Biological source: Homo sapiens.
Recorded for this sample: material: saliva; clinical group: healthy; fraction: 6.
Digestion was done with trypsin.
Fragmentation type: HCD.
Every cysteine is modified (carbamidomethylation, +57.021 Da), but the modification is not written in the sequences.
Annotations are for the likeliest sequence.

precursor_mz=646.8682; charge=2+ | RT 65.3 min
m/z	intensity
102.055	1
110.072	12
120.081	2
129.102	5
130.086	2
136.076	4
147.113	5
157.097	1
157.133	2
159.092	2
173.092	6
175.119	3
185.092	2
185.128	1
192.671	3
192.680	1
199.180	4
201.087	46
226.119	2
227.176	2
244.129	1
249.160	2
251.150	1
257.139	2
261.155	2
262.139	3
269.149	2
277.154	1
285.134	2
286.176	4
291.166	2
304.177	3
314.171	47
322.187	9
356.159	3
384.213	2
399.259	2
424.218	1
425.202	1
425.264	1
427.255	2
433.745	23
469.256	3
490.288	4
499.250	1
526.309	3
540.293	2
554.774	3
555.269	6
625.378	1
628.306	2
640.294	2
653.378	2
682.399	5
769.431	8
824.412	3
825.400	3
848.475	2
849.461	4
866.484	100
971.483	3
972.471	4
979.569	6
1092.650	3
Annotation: 866.484 y8, 314.171 b3, 201.087 b2, 433.745 y8^2, 110.072 H immonium, 769.431 y7, 979.569 y9, 173.092 a2, 129.102 internal GV-CO, 682.399 y6, 490.288 y9^2, 286.176 a3, 199.180 internal LL-CO, 849.461 y8-NH3, 175.119 y1, 526.309 y4, 1092.650 y10, 399.259 a4, 848.475 y8-H2O, 427.255 b4, 227.176 internal LL, 226.119 internal SGV-H2O, 185.092 internal PS, 251.150 internal HL, 102.055 E immonium, 157.097 internal GV, 625.378 y5, 425.264 y3, 244.129 internal SGV
Putative peptide: AELLPSGVTHLR
Chance of being right: 99%
Modifications: none; Precursor error: -2.3 ppm; Intensity explained: 77%; Species: Homo sapiens; Neutral mass: 1291.722 Da; Order not shown by the fragments: A1-E2, H10-L11